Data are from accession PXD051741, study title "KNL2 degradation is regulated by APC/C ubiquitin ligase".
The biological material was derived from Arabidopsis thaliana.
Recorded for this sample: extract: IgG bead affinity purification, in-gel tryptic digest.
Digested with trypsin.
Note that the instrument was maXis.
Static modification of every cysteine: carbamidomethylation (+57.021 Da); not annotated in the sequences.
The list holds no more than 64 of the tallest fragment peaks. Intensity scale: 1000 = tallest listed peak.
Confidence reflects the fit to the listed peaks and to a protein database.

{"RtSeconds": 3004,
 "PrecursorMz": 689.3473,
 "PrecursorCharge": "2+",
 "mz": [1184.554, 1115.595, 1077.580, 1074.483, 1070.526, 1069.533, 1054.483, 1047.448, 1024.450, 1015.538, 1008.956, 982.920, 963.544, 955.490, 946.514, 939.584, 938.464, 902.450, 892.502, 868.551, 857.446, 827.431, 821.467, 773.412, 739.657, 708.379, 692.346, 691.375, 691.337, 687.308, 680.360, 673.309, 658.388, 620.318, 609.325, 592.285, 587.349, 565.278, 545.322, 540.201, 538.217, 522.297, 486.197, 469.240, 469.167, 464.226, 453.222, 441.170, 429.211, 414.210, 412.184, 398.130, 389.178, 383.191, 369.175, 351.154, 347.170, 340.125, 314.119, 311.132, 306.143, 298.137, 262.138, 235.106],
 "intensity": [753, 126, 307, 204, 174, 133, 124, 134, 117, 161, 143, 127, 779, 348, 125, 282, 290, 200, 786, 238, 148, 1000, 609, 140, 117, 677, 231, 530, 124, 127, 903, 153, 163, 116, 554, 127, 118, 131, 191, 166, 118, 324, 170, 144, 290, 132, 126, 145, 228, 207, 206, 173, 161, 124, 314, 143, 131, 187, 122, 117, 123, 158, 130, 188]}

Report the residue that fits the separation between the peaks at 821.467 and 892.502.
Difference 71.035, in line with alanine (A) (residue mass 71.037).

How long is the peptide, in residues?
The peptide has 13 residues.

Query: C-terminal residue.
R (arginine).

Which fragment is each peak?
545.322: y4
708.379: y5 +Y
821.467: y6 +I
892.502: y7 +A
963.544: y8 +A
1077.580: y9 +N
486.197: b6
946.514: y8-NH3
398.130: b5-NH3
469.167: b6-NH3
540.201: b7-NH3

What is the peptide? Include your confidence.
GGDANAAIYWLAR [0.99]

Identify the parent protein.
AAA-type ATPase family protein (At1g24290, O48696), residues 359 to 371; it is shared, with other genes numbering 4.